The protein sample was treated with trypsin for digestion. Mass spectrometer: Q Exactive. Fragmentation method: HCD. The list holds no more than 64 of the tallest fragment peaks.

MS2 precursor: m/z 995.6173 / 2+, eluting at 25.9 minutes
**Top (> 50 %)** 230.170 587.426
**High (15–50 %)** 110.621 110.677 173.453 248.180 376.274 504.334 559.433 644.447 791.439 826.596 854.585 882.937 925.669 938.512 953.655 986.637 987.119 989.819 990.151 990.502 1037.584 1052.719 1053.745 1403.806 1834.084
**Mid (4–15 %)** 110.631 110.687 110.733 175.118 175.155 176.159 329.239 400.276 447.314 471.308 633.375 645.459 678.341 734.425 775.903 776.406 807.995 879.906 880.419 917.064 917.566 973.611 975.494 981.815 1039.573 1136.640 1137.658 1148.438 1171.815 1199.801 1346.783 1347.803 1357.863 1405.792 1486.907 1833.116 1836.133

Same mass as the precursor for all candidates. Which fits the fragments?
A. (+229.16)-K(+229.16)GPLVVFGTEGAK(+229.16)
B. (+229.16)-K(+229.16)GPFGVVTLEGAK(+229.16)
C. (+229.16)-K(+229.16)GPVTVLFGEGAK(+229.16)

Choose A, (+229.16)-K(+229.16)GPLVVFGTEGAK(+229.16).

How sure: almost certain, 99%
Identified fragments: y1 = 376.27 | y2 = 447.31 | y3 = 504.33 | y4 = 633.38 | y5 = 734.43 | y6 = 791.44 | y7 = 938.51 | y8 = 1037.58 | y9 = 1136.64 | y11 = 1346.78 | y12 = 1403.81 | b1 = 587.43 | b2 = 644.45 | b4 = 854.59 | b5 = 953.66 | b6 = 1052.72 | b7 = 1199.80 | b9 = 1357.86 | b10 = 1486.91 | a1 = 559.43 | tag ion = 230.17